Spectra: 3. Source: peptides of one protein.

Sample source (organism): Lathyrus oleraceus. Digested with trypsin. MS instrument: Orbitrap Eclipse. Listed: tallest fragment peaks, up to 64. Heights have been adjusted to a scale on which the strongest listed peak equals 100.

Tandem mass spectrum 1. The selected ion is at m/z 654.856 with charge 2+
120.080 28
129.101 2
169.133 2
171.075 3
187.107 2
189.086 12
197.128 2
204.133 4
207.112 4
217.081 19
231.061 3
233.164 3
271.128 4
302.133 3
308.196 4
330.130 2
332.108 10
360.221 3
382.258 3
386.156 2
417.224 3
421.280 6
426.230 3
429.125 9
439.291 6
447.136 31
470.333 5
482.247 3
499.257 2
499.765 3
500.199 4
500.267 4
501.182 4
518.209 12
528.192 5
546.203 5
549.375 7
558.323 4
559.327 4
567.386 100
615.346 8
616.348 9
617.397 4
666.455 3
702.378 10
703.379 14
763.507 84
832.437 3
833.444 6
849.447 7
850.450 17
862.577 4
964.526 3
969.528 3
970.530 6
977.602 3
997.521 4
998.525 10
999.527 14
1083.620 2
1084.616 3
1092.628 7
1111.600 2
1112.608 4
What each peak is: y4 (470.333), y5 (567.386), y6 (666.455), y7 (763.507), y7(2+) (382.258), y8 (862.577), y9 (977.602), y10 (1092.628), b2 (217.081), b3 (332.108), b4 (447.136), b5 (546.203), y1-18 (129.101), b4-18 (429.125), b5-18 (528.192), a2 (189.086), a5 (518.209), VP-28 internal (169.133), VP internal (197.128), DD internal (231.061), PPL internal (308.196), DDV internal (330.130), PPLL internal (421.280), PVPPLL internal (617.397)
First choice: SEDDVPVPPLLK
Certainty: near certain, 99%

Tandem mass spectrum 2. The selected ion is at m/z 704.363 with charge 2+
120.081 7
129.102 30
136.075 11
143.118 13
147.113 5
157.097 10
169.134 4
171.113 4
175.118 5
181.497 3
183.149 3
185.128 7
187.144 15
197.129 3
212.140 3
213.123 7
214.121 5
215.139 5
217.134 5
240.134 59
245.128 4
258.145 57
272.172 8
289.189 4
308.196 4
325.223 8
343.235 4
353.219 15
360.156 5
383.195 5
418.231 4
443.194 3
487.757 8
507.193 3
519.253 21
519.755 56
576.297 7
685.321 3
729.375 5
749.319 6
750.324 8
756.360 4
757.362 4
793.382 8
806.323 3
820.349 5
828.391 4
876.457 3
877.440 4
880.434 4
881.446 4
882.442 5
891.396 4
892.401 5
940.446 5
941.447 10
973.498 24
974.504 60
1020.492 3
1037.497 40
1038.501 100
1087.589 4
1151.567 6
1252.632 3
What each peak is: y1 (147.113), y3 (289.189), y4 (418.231), y7 (793.382), y8 (940.446), y9 (1037.497), y9(2+) (519.253), b2 (157.097), b3 (258.145), y7-64 (729.375), y9-64 (973.498), b3-18 (240.134), b4-18 (353.219), a2 (129.102), PFD internal (360.156), PFDM(ox) internal (507.193), PFDM(ox)LE internal (749.319), imm F (120.081)
First choice: GVTLPFDM(ox)LEAAK
Certainty: near certain, 99%

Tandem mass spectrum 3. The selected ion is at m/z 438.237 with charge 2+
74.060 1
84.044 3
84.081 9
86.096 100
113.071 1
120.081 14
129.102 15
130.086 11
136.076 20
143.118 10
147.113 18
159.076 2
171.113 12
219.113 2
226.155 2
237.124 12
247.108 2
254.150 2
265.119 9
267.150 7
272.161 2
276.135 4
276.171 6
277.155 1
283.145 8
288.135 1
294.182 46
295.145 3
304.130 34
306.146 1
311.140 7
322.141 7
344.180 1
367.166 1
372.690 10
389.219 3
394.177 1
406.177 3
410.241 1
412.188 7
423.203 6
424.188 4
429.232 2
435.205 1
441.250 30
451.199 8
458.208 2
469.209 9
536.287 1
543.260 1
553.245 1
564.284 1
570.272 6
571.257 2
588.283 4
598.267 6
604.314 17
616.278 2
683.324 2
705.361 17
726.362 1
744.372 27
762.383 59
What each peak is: y1 (147.113), y2 (294.182), y3 (441.250), y4 (604.314), y5 (705.361), y6 (762.383), b2 (171.113), b3 (272.161), y1-18 (129.102), y1-17 (130.086), y2-18 (276.171), y2-17 (277.155), y5-18(2+) (344.180), y6-18 (744.372), y6-18(2+) (372.690), b3-18 (254.150), b5-18 (564.284), a2 (143.118), precursor-18(2+) (429.232), GT internal (159.076), TY-28 internal (237.124), TY-18 internal (247.108), TY internal (265.119), FF-28 internal (267.150), YF-28 internal (283.145), FF internal (295.145), GTY-18 internal (304.130), YF internal (311.140), GTY internal (322.141), TYF-18 internal (394.177), TYF internal (412.188), YFF internal (458.208), GTYF internal (469.209), imm T (74.060), imm K-17 (84.081), imm L/I (86.096), imm F (120.081), imm Y (136.076)
First choice: LGTYFFK
Certainty: near certain, 99%

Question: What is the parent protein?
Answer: Protein RETICULATA, chloroplastic (KIW84_034296, A0A9D4Y2F9, Pisum sativum).

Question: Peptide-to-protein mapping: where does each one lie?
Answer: GVTLPFDMLEAAK (177-189), LGTYFFK (329-335), SEDDVPVPPLLK (367-378).

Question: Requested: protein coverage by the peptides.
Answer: Covered residues: 32/447 (7%).